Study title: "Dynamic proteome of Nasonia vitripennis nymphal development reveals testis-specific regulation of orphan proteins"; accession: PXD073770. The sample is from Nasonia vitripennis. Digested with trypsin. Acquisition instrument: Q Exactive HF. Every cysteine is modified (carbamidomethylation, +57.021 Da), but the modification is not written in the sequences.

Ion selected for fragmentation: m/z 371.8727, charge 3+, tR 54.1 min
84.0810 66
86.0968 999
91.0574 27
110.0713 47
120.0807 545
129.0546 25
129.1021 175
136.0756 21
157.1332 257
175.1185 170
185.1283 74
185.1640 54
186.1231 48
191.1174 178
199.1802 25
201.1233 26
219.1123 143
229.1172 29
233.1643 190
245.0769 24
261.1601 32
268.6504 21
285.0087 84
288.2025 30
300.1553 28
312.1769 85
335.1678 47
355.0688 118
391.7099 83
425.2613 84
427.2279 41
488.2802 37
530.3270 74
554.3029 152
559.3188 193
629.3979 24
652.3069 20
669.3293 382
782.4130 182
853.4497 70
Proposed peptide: IFALDEIHR (secure)
PTMs: none
Monoisotopic mass: 1112.5978 Da
Precursor error: -1.4 ppm
Matched intensity: 80%
Bonds covered: 7 of 8
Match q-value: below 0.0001
From protein: 26S proteasome non-ATPase regulatory subunit 5 (100121384, A0A7M7G656)
Residues: 104-112
Species: Nasonia vitripennis
Measured neutral mass: 1112.596 Da
Stretches of unproven order: I1-F2
Assignments: y1 at 175.1185, y2 at 312.1769, y3 at 425.2613, y4 at 554.3029, y5 at 669.3293, y5++ at 335.1678, y6 at 782.4130, y6++ at 391.7099, y7 at 853.4497, y7++ at 427.2279, b2 at 261.1601, y4-H2O++ at 268.6504, y5-NH3 at 652.3069, a2 at 233.1643, int. AL-CO at 157.1332, int. AL at 185.1283, int. FA-CO at 191.1174, int. LD-CO at 201.1233, int. FA at 219.1123, int. LD at 229.1172, int. DE at 245.0769, int. ALD at 300.1553, imm. L/I at 86.0968, imm. H at 110.0713, imm. F at 120.0807